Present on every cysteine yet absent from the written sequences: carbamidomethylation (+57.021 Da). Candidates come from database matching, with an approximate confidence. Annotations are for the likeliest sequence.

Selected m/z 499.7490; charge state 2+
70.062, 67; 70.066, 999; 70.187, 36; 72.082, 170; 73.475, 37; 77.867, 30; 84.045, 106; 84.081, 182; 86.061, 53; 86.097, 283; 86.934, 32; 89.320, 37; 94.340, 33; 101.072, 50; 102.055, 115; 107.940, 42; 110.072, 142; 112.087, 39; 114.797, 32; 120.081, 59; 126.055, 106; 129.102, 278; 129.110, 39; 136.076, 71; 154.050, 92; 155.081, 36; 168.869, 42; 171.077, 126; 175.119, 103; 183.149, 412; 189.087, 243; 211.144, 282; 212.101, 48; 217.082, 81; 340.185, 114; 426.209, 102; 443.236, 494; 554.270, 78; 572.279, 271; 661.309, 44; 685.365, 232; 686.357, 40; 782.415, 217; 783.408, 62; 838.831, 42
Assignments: 175.119 [y1 +R] | 443.236 [y4 +PNG] | 572.279 [y5 +E] | 685.365 [y6 +L] | 782.415 [y7 +P] | 217.082 [b2 +SE] | 426.209 [y4-NH3] | 554.270 [y5-H2O] | 189.087 [a2] | 183.149 [int. PL-CO] | 211.144 [int. PL] | 212.101 [int. PN] | 340.185 [int. EPL] | 70.066 [Imm-P] | 84.045 [Imm-E-H2O] | 86.097 [Imm-L/I] | 102.055 [Imm-E] | 112.087 [Imm-R-NH3]
Call: SEPLEPNGR [near certain]
PTMs: none
Formula: C41H67N13O16
Error: +0.6 ppm
Explained intensity: 68%
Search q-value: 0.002
From protein: Myeloperoxidase (Mpo, A0A0G2K1A2)
Measured neutral mass: 997.483 Da

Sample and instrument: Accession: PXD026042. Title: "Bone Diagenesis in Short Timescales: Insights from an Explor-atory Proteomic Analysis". The biological material was derived from Rattus rattus. Recorded for this sample: material: limb bone; extract: acid-insoluble guanidine hydrochloride extract. Digestion of the proteins employed trypsin. Spectra from Q Exactive HF.